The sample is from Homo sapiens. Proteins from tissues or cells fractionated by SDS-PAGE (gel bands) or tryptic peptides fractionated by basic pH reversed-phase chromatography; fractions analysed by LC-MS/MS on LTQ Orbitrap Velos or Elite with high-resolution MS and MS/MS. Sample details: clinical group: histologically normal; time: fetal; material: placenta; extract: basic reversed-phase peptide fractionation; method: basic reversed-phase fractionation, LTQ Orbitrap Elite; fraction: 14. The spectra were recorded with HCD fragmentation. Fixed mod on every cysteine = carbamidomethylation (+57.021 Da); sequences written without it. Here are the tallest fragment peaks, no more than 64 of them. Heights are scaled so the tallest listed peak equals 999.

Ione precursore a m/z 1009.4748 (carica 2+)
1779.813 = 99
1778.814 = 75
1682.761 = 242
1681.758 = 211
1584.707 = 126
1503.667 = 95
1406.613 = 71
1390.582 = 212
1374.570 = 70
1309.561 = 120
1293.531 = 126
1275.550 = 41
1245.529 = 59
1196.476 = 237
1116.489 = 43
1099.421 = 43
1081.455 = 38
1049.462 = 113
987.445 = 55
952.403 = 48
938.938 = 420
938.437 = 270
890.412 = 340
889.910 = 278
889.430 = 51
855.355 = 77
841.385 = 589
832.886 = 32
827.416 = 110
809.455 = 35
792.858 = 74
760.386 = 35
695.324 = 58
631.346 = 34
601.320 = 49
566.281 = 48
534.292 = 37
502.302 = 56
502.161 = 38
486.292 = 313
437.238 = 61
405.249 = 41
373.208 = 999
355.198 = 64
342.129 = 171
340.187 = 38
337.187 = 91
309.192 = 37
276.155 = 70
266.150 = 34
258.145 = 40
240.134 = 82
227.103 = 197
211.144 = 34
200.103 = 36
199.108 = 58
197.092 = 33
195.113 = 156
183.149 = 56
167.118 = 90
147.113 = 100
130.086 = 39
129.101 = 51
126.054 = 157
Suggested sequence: AAPPPPIEEECPEDLPEK
Confidence: 99%
Molecular formula: C88H136N20O32S
Calculated mass: 2016.9350 Da
Precursor mass error: +0.0 ppm
Intensity explained: 80%
Bonds covered: 14 of 17
Protein match: Retrotransposon-derived protein PEG10 (PEG10, Q86TG7)
Position in protein: 68-85
Precursor neutral mass: 2016.935 Da
Annotation: 129.101 [y1-H2O]; 130.086 [y1-NH3]; 147.113 [y1]; 167.118 [int. PP-CO]; 183.149 [int. PI-CO]; 195.113 [int. PP]; 199.108 [int. PE-CO]; 211.144 [int. PI]; 227.103 [int. PE]; 240.134 [b3]; 258.145 [y2-H2O]; 266.150 [int. APP]; 276.155 [y2]; 309.192 [a4]; 337.187 [b4]; 340.187 [int. PIE]; 342.129 [int. PED]; 355.198 [y3-H2O]; 373.208 [y3]; 405.249 [int. PPPI]; 437.238 [int. PPIE]; 486.292 [y4]; 502.161 [int. CPED]; 502.302 [int. PPPPI]; 534.292 [int. PPPIE]; 566.281 [int. PPIEE]; 601.320 [y5]; 631.346 [int. PPPPIE]; 695.324 [int. PPIEEE]; 792.858 [y13 2+]; 827.416 [y7]; 841.385 [y14 2+]; 889.910 [y15 2+]; 890.412 [y15 2+ M+1]; 938.437 [y16 2+]; 938.938 [y16 2+ M+1]; 987.445 [y8]; 1116.489 [y9]; 1245.529 [y10]; 1374.570 [y11]; 1584.707 [y13]; 1681.758 [y14]; 1682.761 [y14 M+1]; 1778.814 [y15]; 1779.813 [y15 M+1]